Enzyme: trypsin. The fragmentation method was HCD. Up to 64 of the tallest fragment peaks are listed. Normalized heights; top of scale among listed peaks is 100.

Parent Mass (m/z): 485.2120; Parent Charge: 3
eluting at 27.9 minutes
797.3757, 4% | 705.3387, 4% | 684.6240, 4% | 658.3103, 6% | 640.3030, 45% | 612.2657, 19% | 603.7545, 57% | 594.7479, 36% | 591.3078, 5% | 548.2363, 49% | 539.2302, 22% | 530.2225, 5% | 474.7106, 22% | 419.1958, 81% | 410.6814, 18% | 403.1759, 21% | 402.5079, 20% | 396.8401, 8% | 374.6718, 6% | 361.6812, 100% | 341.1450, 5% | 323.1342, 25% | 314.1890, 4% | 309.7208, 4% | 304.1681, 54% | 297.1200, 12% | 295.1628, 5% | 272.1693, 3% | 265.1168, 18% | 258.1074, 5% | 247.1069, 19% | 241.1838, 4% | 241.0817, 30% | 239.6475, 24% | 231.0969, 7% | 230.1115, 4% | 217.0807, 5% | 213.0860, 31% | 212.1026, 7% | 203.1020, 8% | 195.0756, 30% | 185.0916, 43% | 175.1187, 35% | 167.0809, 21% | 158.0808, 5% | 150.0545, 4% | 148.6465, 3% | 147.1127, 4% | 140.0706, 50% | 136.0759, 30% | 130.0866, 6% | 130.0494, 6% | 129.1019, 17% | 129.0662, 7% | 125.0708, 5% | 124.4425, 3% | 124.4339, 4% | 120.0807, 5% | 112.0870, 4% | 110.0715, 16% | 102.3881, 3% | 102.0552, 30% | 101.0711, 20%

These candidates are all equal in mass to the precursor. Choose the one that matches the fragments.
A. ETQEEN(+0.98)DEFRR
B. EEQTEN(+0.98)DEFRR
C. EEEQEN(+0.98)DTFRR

Candidate A: ETQEEN(+0.98)DEFRR.

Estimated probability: 0.99
Matched peaks: 101.0711 immonium Q, 102.0552 a1, 112.0870 immonium R-NH3, 120.0807 immonium F, 175.1187 y1, 203.1020 a2, 212.1026 internal TQ-H2O, 213.0860 b2-H2O, 230.1115 internal TQ, 231.0969 b2, 239.6475 y3(2+), 258.1074 internal QE, 295.1628 y4-H2O(2+), 304.1681 y4(2+), 314.1890 y2-NH3, 341.1450 b3-H2O, 361.6812 y5(2+), 410.6814 y6-NH3(2+), 419.1958 y6(2+), 474.7106 y7-H2O(2+), 539.2302 y8-H2O(2+), 548.2363 y8(2+), 603.7545 y9-NH3(2+), 612.2657 y9(2+)